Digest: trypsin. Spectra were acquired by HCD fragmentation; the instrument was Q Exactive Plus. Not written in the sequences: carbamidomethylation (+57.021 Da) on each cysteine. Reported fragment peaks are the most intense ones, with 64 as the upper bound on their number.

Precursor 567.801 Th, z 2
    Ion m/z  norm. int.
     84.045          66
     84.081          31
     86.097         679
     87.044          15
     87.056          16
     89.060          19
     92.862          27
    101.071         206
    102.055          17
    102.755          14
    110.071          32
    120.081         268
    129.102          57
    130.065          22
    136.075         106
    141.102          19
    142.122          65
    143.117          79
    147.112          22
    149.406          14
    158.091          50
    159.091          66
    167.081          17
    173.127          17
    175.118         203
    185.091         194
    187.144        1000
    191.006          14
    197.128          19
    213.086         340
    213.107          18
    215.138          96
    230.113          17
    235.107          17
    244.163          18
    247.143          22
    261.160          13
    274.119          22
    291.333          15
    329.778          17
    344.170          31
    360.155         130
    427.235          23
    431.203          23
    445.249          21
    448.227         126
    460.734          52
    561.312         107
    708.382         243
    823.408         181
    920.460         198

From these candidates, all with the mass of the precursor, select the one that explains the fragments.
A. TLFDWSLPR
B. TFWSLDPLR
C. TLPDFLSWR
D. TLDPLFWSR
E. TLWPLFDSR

TLPDFLSWR, choice C.

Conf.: confident, 99%
Peak annotations: 175.118 [y1] | 448.227 [y3] | 561.312 [y4] | 708.382 [y5] | 823.408 [y6] | 920.460 [y7] | 460.734 [y7²⁺] | 215.138 [b2] | 158.091 [y1-NH3] | 344.170 [y2-NH3] | 431.203 [y3-NH3] | 197.128 [b2-H2O] | 187.144 [a2] | 185.091 [PD-CO internal] | 213.086 [PD internal] | 261.160 [FL internal] | 274.119 [SW internal] | 360.155 [PDF internal] | 86.097 [imm(L/I)] | 120.081 [imm(F)] | 159.091 [imm(W)]